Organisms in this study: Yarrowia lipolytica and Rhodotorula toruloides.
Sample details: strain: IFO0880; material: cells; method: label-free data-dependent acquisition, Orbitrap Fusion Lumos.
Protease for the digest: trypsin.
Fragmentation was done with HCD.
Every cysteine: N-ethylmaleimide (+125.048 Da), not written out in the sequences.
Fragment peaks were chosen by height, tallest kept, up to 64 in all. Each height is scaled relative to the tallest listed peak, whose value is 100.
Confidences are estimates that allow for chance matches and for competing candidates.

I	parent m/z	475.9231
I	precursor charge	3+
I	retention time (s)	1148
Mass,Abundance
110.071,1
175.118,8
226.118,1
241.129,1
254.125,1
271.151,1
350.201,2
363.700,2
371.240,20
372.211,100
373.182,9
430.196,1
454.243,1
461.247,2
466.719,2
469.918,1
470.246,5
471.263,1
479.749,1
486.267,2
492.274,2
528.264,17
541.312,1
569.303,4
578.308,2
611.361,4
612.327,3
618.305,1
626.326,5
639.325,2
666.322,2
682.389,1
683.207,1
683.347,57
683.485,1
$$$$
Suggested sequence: NRVTPDTRDPVR, probability 0.99
Modifications: none
Calculated monoisotopic mass: 1424.7484 Da
Error: -0.7 ppm
Share of listed intensity explained: 89%
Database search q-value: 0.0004
Order not shown by the fragments: N1-R2, V3-T4, P5-D6, T7-R8, P10-V11
Ion assignments: y6^2 372.21, b6 683.35, y3 371.24, b9^2 528.26, internal DTR 373.18, y1 175.12, b11^2 626.33, p-NH3^3 470.25, y10-H2O^2 569.30, y10^2 578.31, y6-NH3^2 363.70, b6-NH3 666.32, y4 486.27, b4 471.26, b2 271.15, b4-NH3 454.24, p-H2O^3 469.92, b2-NH3 254.13